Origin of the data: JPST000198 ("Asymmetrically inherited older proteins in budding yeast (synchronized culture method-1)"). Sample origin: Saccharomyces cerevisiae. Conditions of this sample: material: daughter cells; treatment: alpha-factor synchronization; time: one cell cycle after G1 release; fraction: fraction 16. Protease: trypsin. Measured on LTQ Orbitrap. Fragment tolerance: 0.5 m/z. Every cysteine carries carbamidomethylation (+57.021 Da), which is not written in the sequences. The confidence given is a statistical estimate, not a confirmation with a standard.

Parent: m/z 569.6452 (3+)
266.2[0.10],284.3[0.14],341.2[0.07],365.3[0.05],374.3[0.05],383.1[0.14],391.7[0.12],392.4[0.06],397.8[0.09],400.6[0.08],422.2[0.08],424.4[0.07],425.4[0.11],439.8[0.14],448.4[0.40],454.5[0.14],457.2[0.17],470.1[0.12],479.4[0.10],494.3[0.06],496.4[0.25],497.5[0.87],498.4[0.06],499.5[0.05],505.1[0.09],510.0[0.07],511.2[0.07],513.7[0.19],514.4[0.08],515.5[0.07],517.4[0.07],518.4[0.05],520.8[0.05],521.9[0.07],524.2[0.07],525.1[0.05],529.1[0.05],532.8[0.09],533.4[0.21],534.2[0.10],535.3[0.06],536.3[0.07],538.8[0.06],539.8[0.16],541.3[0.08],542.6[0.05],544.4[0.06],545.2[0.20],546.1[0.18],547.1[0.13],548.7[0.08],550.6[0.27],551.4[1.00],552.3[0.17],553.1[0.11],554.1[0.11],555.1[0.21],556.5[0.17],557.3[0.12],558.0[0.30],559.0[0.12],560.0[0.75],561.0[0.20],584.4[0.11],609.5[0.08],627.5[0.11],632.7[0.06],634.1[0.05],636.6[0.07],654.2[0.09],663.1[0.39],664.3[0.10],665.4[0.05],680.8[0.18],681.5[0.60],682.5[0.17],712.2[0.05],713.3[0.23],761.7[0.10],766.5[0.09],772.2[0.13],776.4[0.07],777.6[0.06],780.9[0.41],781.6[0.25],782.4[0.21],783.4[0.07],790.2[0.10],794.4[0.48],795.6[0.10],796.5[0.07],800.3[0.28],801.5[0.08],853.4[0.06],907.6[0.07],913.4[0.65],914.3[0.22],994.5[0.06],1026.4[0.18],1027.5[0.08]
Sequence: RSPENESLILNAVHK, very high, 99%
PTMs: none
Molecular formula: C73H123N23O24
Bonds covered: 9 of 14
Species: Saccharomyces cerevisiae
Observed mass: 1705.914 Da
Residues whose order the peaks leave open: R1-P3, N5-E6, L10-N11, V13-H14
Interpreted peaks:
m/z 341.2: b3
m/z 383.1: y3
m/z 397.8: y7++
m/z 400.6: b7++
m/z 448.4: b8-H2O++
m/z 454.5: y8++
m/z 457.2: b8++
m/z 470.1: b4
m/z 513.7: b9++
m/z 627.5: b11++
m/z 663.1: b12++
m/z 681.5: y6
m/z 682.5: y6 iso1
m/z 713.3: b6
m/z 780.9: b14++
m/z 794.4: y7
m/z 795.6: y7 iso1
m/z 800.3: b7
m/z 801.5: b7 iso1
m/z 907.6: y8
m/z 913.4: b8
m/z 914.3: b8 iso1
m/z 994.5: y9
m/z 1026.4: b9
m/z 1027.5: b9 iso1